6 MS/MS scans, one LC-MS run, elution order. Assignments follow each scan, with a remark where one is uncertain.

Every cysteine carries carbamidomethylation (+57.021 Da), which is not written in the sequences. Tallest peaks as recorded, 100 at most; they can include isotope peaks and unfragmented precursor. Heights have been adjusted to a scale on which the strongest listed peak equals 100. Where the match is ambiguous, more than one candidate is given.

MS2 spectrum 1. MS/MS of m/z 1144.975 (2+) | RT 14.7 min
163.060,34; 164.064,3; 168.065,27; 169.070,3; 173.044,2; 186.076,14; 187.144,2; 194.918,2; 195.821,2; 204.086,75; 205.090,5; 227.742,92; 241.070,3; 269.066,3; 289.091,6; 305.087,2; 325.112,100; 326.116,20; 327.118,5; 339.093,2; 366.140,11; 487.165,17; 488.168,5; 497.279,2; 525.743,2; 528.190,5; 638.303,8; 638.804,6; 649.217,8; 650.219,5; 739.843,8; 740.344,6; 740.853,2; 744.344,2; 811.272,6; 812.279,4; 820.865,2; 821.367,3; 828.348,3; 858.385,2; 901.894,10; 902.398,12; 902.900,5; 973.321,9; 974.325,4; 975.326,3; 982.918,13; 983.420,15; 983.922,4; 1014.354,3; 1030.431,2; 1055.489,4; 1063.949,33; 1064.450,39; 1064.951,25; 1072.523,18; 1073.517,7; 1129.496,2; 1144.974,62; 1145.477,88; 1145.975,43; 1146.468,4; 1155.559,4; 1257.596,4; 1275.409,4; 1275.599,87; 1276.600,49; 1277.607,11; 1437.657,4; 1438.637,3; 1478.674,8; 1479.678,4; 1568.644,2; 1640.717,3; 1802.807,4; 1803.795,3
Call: TLN(HexNAc2Hex5)CSGGHVK
Confidence: 0.90
Alternatives: -
Backbone bonds with an ion: 3 of 9
Peak identities:
168.07	oxonium HexNAc-2H2O
169.07	oxonium HexNAc-2H2O iso1
186.08	oxonium HexNAc-H2O
187.14	a2
204.09	oxonium HexNAc
205.09	oxonium HexNAc iso1
366.14	oxonium HexHexNAc
497.28	y5
528.19	oxonium Hex2HexNAc
638.30	Y1^2+
638.80	Y1^2+ iso1
739.84	Y2^2+
740.34	Y2^2+ iso1
744.34	y7
820.87	Y3^2+
821.37	Y3^2+ iso1
858.39	y8
901.89	Y4^2+
902.40	Y4^2+ iso1
902.90	Y4^2+ iso2
982.92	Y5^2+
983.42	Y5^2+ iso1
983.92	Y5^2+ iso2
1072.52	Y0
1073.52	Y0 iso1
1144.97	parent^2+
1145.48	parent^2+ iso1
1145.98	parent^2+ iso2
1146.47	parent^2+ iso3
1275.60	Y1
1276.60	Y1 iso1
1277.61	Y1 iso2
1478.67	Y2
1479.68	Y2 iso1
1640.72	Y3
1802.81	Y4
1803.80	Y4 iso1

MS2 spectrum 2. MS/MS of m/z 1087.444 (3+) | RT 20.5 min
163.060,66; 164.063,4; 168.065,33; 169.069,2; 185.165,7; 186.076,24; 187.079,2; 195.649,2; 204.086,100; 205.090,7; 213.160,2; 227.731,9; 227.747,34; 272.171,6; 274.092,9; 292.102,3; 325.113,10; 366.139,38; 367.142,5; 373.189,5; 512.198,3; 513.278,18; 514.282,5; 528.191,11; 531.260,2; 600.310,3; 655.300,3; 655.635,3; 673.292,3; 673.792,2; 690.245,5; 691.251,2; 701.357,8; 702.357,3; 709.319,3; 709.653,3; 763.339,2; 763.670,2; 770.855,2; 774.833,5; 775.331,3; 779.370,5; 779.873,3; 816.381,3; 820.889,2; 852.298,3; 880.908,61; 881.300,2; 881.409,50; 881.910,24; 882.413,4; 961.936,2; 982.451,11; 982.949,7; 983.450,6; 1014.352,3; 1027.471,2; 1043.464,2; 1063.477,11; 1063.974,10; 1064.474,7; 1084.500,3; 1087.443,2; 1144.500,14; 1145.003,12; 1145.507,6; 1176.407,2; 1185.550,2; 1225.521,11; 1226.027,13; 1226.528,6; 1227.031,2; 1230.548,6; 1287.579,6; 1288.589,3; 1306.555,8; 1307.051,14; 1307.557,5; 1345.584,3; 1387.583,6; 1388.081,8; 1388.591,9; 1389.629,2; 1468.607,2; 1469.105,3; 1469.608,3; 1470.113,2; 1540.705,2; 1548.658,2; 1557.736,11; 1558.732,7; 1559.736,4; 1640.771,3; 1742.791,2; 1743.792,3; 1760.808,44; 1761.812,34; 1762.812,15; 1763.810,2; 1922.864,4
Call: VICTGPNDTSPGSPR carrying about 1703 Da of N-glycan of unsettled composition
Confidence: 0.90
Alternatives: -
Peak identities:
168.07	oxonium HexNAc-2H2O
169.07	oxonium HexNAc-2H2O iso1
185.17	a2
186.08	oxonium HexNAc-H2O
187.08	oxonium HexNAc-H2O iso1
204.09	oxonium HexNAc
205.09	oxonium HexNAc iso1
213.16	b2
272.17	y2
366.14	oxonium HexHexNAc
367.14	oxonium HexHexNAc iso1
373.19	b3
513.28	y5
514.28	y5 iso1
528.19	oxonium Hex2HexNAc
531.26	b5
600.31	y6
655.30	Y2^3+
655.64	Y2^3+ iso1
673.29	y13^2+
673.79	y13^2+ iso1
701.36	y7
702.36	y7 iso1
709.32	Y3^3+
709.65	Y3^3+ iso1
763.34	Y4^3+
763.67	Y4^3+ iso1
779.37	Y0^2+
779.87	Y0^2+ iso1
816.38	y8
880.91	Y1^2+
881.41	Y1^2+ iso1
881.91	Y1^2+ iso2
882.41	Y1^2+ iso3
982.45	Y2^2+
982.95	Y2^2+ iso1
983.45	Y2^2+ iso2
1027.47	y10
1063.48	Y3^2+
1063.97	Y3^2+ iso1
1064.47	Y3^2+ iso2
1084.50	y11
1087.44	parent^3+
1144.50	Y4^2+
1145.00	Y4^2+ iso1
1145.51	Y4^2+ iso2
1185.55	y12
1225.52	Y5^2+
1226.03	Y5^2+ iso1
1226.53	Y5^2+ iso2
1227.03	Y5^2+ iso3
1345.58	y13
1557.74	Y0
1558.73	Y0 iso1
1559.74	Y0 iso2
1760.81	Y1
1761.81	Y1 iso1
1762.81	Y1 iso2
1763.81	Y1 iso3

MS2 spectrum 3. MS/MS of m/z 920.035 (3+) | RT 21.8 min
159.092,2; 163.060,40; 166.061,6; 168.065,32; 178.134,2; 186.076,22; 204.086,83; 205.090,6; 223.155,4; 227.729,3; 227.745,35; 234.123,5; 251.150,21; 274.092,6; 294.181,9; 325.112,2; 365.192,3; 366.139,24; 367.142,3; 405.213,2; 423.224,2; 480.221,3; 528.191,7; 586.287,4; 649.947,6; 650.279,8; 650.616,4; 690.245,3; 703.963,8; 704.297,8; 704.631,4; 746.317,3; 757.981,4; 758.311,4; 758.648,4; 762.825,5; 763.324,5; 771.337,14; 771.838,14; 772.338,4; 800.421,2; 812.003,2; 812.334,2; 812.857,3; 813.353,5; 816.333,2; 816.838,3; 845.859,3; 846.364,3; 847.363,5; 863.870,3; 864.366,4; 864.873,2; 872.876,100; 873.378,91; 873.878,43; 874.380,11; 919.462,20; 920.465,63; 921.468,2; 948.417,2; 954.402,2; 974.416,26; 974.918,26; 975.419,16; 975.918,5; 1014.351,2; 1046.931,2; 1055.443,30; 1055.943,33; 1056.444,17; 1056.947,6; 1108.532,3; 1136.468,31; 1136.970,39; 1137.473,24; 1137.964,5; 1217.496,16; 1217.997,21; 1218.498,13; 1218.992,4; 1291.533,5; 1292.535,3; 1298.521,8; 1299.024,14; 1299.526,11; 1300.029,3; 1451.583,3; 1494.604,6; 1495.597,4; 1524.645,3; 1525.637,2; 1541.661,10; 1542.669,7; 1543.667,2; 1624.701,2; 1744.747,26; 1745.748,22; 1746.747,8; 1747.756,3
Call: LHNDNTTCYEFK carrying about 1216 Da of N-glycan of unsettled composition
Confidence: 0.90
Alternatives: -
Peak identities:
168.07	oxonium HexNAc-2H2O
186.08	oxonium HexNAc-H2O
204.09	oxonium HexNAc
205.09	oxonium HexNAc iso1
223.16	a2
251.15	b2
294.18	y2
365.19	b3
366.14	oxonium HexHexNAc
367.14	oxonium HexHexNAc iso1
405.21	y3-H2O
423.22	y3
480.22	b4
528.19	oxonium Hex2HexNAc
586.29	y4
649.95	Y2^3+
650.28	Y2^3+ iso1
650.62	Y2^3+ iso2
703.96	Y3^3+
704.30	Y3^3+ iso1
704.63	Y3^3+ iso2
746.32	y5
757.98	Y4^3+
758.31	Y4^3+ iso1
758.65	Y4^3+ iso2
771.34	Y0^2+
771.84	Y0^2+ iso1
772.34	Y0^2+ iso2
812.00	Y5^3+
812.33	Y5^3+ iso1
847.36	y6
872.88	Y1^2+
873.38	Y1^2+ iso1
873.88	Y1^2+ iso2
874.38	Y1^2+ iso3
948.42	y7
974.42	Y2^2+
974.92	Y2^2+ iso1
975.42	Y2^2+ iso2
975.92	Y2^2+ iso3
1055.44	Y3^2+
1055.94	Y3^2+ iso1
1056.44	Y3^2+ iso2
1056.95	Y3^2+ iso3
1136.47	Y4^2+
1136.97	Y4^2+ iso1
1137.47	Y4^2+ iso2
1217.50	Y5^2+
1218.00	Y5^2+ iso1
1218.50	Y5^2+ iso2
1218.99	Y5^2+ iso3
1291.53	y10
1292.54	y10 iso1
1541.66	Y0
1542.67	Y0 iso1
1543.67	Y0 iso2
1744.75	Y1
1745.75	Y1 iso1
1746.75	Y1 iso2
1747.76	Y1 iso3

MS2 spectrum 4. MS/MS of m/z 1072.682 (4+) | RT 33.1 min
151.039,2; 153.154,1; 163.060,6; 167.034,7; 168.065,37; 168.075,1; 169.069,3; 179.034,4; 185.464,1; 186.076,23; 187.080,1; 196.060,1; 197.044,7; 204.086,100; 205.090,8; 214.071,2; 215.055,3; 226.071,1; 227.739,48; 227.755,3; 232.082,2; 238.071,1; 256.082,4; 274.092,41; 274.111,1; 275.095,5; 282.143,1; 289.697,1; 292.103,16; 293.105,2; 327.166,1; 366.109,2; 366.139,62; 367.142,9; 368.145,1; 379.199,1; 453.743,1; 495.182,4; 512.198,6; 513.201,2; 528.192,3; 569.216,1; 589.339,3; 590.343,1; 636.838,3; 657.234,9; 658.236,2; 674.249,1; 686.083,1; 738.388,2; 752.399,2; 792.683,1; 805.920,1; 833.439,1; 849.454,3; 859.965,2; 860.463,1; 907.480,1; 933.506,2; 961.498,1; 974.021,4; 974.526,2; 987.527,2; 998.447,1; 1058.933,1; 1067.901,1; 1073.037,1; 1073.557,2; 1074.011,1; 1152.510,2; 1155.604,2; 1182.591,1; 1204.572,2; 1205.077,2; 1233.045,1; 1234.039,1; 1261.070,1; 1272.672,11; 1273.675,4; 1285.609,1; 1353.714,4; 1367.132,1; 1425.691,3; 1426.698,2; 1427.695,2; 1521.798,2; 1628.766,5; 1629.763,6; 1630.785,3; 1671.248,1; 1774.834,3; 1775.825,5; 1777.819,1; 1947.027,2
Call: NESLETYPLTMK plus an N-glycan near 2862 Da; its composition is open
Confidence: 0.90
Alternatives: -
Peak identities:
168.07	oxonium HexNAc-2H2O
169.07	oxonium HexNAc-2H2O iso1
186.08	oxonium HexNAc-H2O
187.08	oxonium HexNAc-H2O iso1
204.09	oxonium HexNAc
205.09	oxonium HexNAc iso1
274.09	oxonium NeuAc-H2O
275.10	oxonium NeuAc-H2O iso1
292.10	oxonium NeuAc
293.11	oxonium NeuAc iso1
366.14	oxonium HexHexNAc
367.14	oxonium HexHexNAc iso1
368.15	oxonium HexHexNAc iso2
512.20	oxonium HexHexNAcFuc
513.20	oxonium HexHexNAcFuc iso1
528.19	oxonium Hex2HexNAc
589.34	y5
590.34	y5 iso1
657.23	oxonium HexHexNAcNeuAc
658.24	oxonium HexHexNAcNeuAc iso1
752.40	y6
1182.59	y10
1425.69	Y0
1426.70	Y0 iso1
1427.70	Y0 iso2
1628.77	Y1
1629.76	Y1 iso1
1774.83	Y1+Fuc
1775.83	Y1+Fuc iso1

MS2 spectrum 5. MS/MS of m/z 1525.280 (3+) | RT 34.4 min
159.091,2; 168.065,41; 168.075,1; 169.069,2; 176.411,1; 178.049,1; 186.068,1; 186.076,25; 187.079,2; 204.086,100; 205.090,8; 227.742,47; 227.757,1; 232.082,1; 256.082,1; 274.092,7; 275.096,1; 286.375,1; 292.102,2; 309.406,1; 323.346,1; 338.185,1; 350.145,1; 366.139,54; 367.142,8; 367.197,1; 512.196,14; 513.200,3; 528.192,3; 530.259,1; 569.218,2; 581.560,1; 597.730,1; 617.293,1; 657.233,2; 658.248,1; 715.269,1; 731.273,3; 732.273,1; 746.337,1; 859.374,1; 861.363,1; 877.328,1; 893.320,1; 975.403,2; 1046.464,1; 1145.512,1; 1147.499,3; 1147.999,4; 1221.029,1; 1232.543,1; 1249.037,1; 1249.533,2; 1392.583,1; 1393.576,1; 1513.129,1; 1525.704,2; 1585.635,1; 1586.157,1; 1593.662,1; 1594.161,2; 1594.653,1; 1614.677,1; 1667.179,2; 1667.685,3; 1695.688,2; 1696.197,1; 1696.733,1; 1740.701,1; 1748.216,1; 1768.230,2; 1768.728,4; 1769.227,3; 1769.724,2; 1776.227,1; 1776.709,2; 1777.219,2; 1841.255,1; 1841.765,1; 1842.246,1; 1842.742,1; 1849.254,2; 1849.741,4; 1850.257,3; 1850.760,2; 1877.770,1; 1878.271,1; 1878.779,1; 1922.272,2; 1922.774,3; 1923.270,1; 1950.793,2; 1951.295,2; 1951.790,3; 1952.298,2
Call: none found

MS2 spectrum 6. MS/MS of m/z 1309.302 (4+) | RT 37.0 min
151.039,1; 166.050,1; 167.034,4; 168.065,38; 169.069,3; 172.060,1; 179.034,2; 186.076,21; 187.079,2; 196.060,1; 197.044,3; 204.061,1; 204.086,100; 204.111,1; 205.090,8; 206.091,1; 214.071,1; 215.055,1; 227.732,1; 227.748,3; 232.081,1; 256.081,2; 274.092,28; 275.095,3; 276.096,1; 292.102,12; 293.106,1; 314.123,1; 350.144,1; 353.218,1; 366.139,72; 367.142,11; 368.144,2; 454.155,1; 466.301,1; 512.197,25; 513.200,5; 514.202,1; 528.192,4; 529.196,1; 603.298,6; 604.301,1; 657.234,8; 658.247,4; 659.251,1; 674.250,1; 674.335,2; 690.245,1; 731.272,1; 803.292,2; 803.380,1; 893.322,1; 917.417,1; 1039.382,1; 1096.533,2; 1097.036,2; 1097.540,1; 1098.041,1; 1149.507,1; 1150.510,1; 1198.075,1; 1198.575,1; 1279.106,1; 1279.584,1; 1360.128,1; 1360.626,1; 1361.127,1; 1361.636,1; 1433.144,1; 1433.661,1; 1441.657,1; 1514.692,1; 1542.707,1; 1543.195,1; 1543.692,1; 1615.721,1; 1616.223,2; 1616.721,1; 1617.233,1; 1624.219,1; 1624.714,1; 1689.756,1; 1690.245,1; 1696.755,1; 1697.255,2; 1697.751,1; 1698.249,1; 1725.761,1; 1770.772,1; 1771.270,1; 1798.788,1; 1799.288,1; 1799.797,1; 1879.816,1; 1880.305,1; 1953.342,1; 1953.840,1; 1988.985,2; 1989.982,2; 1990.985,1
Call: no reliable match

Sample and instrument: The protease used was trypsin. MS/MS fragmentation: HCD.